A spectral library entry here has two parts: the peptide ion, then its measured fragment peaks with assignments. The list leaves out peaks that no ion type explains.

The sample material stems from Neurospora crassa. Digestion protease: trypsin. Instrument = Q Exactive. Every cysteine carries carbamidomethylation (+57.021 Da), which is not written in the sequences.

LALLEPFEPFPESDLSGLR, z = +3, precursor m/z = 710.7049
102.0560=13% = Imm-E
120.0810=69% = Imm-F
157.1340=16% = a2
171.1130=6% = internal GL
173.1290=12% = internal LS-CO
175.1200=22% = y1
185.1290=34% = b2
199.1080=28% = internal EP-CO
199.1810=11% = internal LL-CO
201.1240=11% = internal LS
215.1400=8% = internal LE-CO
217.1340=62% = internal PF-CO
227.1030=25% = internal EP
227.1760=10% = internal LL
243.1340=14% = internal LE
245.1290=36% = internal PF
277.1200=10% = internal FE
298.2130=25% = b3
314.1360=6% = internal PES
345.2240=7% = y3
356.2200=10% = internal LLE
374.1720=45% = internal EPF
427.2570=16% = internal ALLE
429.1640=11% = internal PESD
432.2570=13% = y4
471.2250=9% = internal PFEP
487.2530=32% = y9^2
540.3480=7% = b5
545.3420=41% = y5
660.3750=13% = y6
747.4020=59% = y7
784.4630=8% = b7
858.4350=7% = y8-H2O
876.4420=26% = y8
913.5080=9% = b8
973.4970=100% = y9
1120.5730=6% = y10
1217.6169=22% = y11
Estimated confidence: very high